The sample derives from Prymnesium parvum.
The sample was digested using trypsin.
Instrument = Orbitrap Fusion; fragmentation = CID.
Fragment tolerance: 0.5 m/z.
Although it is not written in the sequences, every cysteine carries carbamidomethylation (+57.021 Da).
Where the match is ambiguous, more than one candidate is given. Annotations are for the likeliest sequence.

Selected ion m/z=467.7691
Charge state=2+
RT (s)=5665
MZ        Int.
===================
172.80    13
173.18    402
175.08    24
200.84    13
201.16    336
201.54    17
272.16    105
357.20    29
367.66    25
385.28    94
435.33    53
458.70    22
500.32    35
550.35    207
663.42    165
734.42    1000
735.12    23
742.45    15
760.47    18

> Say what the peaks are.
  175.08 y1
  435.33 y3
  550.35 y4
  663.42 y5
  734.42 y6
  367.66 y6²⁺
  201.16 b2
  272.16 b3
  385.28 b4
  500.32 b5
  760.47 b7
  742.45 b7-H2O
  173.18 a2
  357.20 a4
  458.70 p-H2O²⁺

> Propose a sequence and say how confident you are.
- SIALDFLR [99%]

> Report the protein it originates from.
G protein-coupled receptor kinase (AB1Y20_007147, A0AB34IWA1), residues 396 to 403.